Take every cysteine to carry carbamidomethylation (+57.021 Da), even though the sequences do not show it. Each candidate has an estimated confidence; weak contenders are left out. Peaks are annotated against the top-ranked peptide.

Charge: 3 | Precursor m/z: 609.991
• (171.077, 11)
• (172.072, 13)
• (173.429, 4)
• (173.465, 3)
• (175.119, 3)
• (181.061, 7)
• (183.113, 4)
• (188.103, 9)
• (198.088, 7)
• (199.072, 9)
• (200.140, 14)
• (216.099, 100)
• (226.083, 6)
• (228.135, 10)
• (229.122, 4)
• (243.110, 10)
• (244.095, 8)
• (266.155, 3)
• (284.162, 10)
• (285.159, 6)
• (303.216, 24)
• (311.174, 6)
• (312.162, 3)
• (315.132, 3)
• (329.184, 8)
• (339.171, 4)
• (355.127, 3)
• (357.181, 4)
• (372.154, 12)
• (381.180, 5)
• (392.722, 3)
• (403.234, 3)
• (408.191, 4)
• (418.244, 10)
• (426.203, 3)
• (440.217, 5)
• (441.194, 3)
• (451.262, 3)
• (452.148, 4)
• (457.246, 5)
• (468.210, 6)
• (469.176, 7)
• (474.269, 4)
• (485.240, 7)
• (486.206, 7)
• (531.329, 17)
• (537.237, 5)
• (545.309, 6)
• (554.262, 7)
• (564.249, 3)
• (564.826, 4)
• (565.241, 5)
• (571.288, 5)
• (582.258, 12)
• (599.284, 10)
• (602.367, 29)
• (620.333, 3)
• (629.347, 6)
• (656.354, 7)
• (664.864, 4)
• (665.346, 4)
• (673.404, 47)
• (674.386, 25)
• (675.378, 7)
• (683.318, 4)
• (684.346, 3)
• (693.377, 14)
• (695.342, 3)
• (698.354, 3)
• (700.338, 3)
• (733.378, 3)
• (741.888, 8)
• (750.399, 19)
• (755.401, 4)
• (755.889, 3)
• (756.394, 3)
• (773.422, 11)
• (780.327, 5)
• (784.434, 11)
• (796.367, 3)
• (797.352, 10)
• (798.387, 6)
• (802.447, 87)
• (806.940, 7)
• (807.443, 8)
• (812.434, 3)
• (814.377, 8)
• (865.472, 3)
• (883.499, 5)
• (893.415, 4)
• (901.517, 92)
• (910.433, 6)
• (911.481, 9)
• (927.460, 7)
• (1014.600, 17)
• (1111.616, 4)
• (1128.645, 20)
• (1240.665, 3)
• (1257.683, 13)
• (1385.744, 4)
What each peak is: b2 at 216.099 | y8 at 901.517 | y7 at 802.447 | y6 at 673.404 | y5 at 602.367 | y2 at 303.216 | y10 at 1128.645 | y14^2 at 750.399 | y9 at 1014.600 | y4 at 531.329 | int(NI-CO) at 200.140 | y13^2 at 693.377 | int(NG) at 172.072 | y11 at 1257.683 | int(NGAE) at 372.154 | y7-H2O at 784.434 | int(NGA) at 243.110 | y3 at 418.244 | int(NI) at 228.135 | b8-NH3 at 797.352 | b2-NH3 at 199.072 | a2 at 188.103 | b3 at 329.184 | y14-NH3^2 at 741.888 | b8 at 814.377 | int(EN) at 244.095 | y15^2 13C at 807.443 | b6-NH3 at 554.262 | b2-H2O at 198.088 | y15^2 at 806.940 | y12-NH3^2 at 656.354 | b9 at 927.460 | y11^2 at 629.347 | b9-NH3 at 910.433 | int(EN-H2O) at 226.083 | b3-H2O at 311.174 | int(ING) at 285.159 | b6 at 571.288 | y8-H2O at 883.499 | int(VE) at 229.122 | y13 at 1385.744 | int(ENI) at 357.181 | y10-NH3 at 1111.616 | y10^2 at 564.826 | int(ENI-H2O) at 339.171 | y12^2 at 664.864 | y11-NH3 at 1240.665 | y7-H2O^2 at 392.722 | int(AEN) at 315.132 | b8-H2O at 796.367 | b4-NH3 at 426.203 | y8^2 at 451.262 | b7 at 700.338
Best candidate: TNINGAENIVEAAIDRK
Assignment confidence: almost certain, 99%
Calculated mass: 1826.9486 Da; Protein: UDP-N-acetylglucosamine 4,6-dehydratase (pseB, D5RFG3); Residues: 107-123; Protein's organism: Fusobacterium nucleatum; Measured neutral mass: 1826.951 Da

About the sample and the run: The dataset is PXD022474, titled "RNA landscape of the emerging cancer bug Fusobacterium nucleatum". The sample was prepared from Fusobacterium nucleatum subsp. nucleatum ATCC 23726. The digestion used trypsin. Acquired on Orbitrap Fusion with HCD.